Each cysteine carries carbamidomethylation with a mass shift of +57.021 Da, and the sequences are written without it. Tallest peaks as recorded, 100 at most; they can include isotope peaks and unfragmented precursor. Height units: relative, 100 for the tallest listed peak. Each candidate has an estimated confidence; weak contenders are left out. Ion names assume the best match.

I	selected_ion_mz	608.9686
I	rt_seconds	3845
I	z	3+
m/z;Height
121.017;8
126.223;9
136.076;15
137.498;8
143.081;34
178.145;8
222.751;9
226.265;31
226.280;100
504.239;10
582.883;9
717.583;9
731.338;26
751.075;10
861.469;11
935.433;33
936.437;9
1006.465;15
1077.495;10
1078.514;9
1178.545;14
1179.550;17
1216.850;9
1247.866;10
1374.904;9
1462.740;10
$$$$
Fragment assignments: y7 731.338, y9 935.433, y10 1006.465, y11 1077.495, y12 1178.545, b2 143.081, imm. Y 136.076, y9 isotope 936.437, y12 isotope 1179.550
Candidate peptides: {"AAEYLVTAAGFSSTSHGR": "90%"}
Mods: none; Molecular formula: C79H121N23O27; Intensity explained: 39%; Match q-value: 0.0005; Protein match: Uncharacterized protein (CHLRE_03g197400v5, A0A2K3DYS1); Location: 17-34; Species: Chlamydomonas reinhardtii; Neutral mass: 1823.884 Da; Order not fixed by the main ion series: E3-V6, G10-F11, S12-R18

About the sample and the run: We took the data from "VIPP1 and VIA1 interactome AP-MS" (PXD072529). Organisms in this study: Synechocystis sp. PCC 6803 and Chlamydomonas reinhardtii. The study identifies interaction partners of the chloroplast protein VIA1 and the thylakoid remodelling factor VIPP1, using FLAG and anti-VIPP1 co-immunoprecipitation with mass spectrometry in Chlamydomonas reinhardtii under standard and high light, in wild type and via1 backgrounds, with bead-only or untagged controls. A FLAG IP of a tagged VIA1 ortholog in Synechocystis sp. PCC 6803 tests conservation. Experimental condition: extract: co-immunoprecipitation eluate, in-gel trypsin digest. The protease here was trypsin. Method used for fragmentation: HCD.